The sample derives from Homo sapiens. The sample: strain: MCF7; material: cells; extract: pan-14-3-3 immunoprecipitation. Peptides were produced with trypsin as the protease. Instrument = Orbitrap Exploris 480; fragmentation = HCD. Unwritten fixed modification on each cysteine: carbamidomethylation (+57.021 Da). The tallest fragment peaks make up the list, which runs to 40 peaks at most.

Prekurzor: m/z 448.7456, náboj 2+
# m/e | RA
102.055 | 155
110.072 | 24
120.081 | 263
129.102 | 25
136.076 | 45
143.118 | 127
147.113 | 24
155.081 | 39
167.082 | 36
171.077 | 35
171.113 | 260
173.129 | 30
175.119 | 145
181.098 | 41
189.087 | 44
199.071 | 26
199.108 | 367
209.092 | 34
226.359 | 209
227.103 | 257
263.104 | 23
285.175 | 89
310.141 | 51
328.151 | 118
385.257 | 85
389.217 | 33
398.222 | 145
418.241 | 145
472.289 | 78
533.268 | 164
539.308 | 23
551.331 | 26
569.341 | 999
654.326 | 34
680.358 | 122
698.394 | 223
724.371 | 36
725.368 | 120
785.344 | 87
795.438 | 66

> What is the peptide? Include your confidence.
TPEPSPLR
Chance of being right: 0.99

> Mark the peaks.
102.055: imm. E, 171.113: a2, 175.119: y1, 181.098: b2-H2O, 199.108: b2, 209.092: PE-H2O internal, 227.103: PE internal, 285.175: y5²⁺, 310.141: b3-H2O, 328.151: b3, 385.257: y3, 389.217: y7-H2O²⁺, 398.222: y7²⁺, 472.289: y4, 551.331: y5-H2O, 569.341: y5, 795.438: y7

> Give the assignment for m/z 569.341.
m/z 569.341 is due to y5, that is, the last 5 residues (PSPLR), charge 1+.

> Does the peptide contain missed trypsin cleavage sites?
Count: 0.